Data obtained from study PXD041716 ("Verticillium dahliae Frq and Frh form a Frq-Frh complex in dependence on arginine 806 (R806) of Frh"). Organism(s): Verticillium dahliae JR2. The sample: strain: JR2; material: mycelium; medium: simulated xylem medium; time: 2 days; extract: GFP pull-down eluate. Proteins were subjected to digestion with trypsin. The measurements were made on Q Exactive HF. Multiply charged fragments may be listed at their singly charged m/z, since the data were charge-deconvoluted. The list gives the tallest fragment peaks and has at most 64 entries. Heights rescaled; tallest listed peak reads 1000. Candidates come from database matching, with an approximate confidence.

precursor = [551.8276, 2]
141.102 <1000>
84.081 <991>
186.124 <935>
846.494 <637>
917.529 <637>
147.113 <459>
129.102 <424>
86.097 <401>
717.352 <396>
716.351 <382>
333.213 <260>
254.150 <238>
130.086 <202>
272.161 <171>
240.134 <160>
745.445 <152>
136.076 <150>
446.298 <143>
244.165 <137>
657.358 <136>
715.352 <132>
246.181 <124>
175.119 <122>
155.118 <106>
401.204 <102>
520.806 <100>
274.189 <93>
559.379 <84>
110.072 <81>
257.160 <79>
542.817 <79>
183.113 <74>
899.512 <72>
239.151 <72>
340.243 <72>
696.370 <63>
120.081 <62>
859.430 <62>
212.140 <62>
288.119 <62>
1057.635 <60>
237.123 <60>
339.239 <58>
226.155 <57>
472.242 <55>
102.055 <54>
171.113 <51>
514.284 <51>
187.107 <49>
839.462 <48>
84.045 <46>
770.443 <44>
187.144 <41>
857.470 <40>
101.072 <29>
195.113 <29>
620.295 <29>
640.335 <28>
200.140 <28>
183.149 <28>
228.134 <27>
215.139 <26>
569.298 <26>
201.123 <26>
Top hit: (+57.02)-KATGEIISVK (confidence 0.60) or K(+57.02)ATGEIISVK (confidence 0.25)
The doubt is over which residue is modified.
Measured neutral mass: 1101.641 Da
Annotated peaks for the first candidate: 147.113 y1 +K, 246.181 y2 +V, 333.213 y3 +S, 446.298 y4 +I, 559.379 y5 +I, 745.445 y7 +GE, 846.494 y8 +T, 917.529 y9 +A, 186.124 b1 +(+57.02)-K, 257.160 b2 +A, 657.358 b6, 770.443 b7 +I, 857.470 b8 +S, 129.102 y1-H2O, 130.086 y1-NH3, 899.512 y9-H2O, 239.151 b2-H2O, 240.134 b2-NH3, 640.335 b6-NH3, 839.462 b8-H2O, 542.817 precursor-H2O^2, 183.113 internal IS-H2O, 187.107 internal SV, 201.123 internal IS, 288.119 internal TGE, 401.204 internal TGEI, 84.045 immonium E-H2O, 84.081 immonium K-NH3, 86.097 immonium L/I, 102.055 immonium E